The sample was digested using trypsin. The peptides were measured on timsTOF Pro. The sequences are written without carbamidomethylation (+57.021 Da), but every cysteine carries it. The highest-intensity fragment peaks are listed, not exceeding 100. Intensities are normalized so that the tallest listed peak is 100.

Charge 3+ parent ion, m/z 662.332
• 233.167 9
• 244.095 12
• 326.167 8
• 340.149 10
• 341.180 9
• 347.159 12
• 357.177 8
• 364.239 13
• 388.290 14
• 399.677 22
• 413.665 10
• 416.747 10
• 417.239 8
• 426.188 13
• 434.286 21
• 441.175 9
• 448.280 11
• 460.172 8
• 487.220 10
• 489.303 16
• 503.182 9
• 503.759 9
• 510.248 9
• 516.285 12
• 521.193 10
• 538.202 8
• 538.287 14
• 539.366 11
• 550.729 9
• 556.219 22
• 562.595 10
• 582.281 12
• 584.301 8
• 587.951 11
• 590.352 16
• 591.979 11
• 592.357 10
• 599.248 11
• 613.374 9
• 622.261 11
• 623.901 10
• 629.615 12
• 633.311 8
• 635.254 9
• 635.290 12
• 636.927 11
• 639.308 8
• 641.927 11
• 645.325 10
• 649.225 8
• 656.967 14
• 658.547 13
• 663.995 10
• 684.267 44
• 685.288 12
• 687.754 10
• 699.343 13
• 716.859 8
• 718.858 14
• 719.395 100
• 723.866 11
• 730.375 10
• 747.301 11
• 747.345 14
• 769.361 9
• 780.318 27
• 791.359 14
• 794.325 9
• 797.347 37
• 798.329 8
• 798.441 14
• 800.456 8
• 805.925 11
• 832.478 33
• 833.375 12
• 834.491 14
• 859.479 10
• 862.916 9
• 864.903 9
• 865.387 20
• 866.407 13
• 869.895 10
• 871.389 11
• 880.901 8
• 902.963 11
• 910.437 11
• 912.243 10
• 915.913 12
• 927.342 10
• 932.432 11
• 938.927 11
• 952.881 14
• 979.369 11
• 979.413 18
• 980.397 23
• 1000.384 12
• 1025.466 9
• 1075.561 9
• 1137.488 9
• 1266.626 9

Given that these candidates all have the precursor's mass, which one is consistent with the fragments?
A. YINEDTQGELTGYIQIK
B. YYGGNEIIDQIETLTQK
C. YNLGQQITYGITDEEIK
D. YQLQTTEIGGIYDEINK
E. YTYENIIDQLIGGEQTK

B, i.e. YYGGNEIIDQIETLTQK.

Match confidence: almost certain, 99%
Peak assignments: 489.303 is y4+, 590.352 is y5+, 719.395 is y6+, 832.478 is y7+, 416.747 is y7++, 1075.561 is y9+, 538.287 is y9++, 441.175 is b4+, 684.267 is b6+, 797.347 is b7+, 910.437 is b8+, 1025.466 is b9+, 902.963 is y16-NH3++, 538.202 is b5-NH3+, 780.318 is b7-NH3+, 357.177 is int. NEI